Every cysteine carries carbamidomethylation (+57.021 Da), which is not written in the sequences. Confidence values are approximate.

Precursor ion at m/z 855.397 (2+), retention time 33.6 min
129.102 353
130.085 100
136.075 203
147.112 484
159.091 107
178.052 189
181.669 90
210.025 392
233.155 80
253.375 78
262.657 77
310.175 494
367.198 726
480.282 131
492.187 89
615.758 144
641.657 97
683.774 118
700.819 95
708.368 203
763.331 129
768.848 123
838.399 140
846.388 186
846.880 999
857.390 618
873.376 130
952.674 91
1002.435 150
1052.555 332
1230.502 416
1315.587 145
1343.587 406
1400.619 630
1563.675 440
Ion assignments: 147.112 -> y1+ +K, 310.175 -> y2+ +Y, 367.198 -> y3+ +G, 480.282 -> y4+ +L, 708.368 -> y7+ +GGN, 873.376 -> b7+, 1002.435 -> b8+ +E, 1230.502 -> b11+ +GGN, 615.758 -> b11++, 1343.587 -> b12+ +L, 1400.619 -> b13+ +G, 700.819 -> b13++, 1563.675 -> b14+ +Y, 129.102 -> y1-H2O+, 130.085 -> y1-NH3+, 846.388 -> precursor-H2O++, 846.880 -> precursor-NH3++, 136.075 -> immonium Y, 159.091 -> immonium W
Candidate: WNTGREEEGGNLGYK
How sure: 90%
Monoisotopic mass: 1708.7805 Da; Share of listed intensity explained: 70%; From protein: Glutamine synthetase (glnA, P77961); Organism: Synechocystis sp.; Measured neutral mass: 1708.779 Da

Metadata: The biological source of the sample is Synechocystis sp. PCC 6803 substr. GT-S. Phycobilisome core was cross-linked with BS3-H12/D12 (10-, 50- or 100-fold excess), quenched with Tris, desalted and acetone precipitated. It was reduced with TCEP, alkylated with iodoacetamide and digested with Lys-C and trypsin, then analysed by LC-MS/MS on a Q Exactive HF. Sample conditions: treatment: BS3 chemical cross-linking. Proteins were cut into peptides with trypsin. The measurements were made on Q Exactive HF.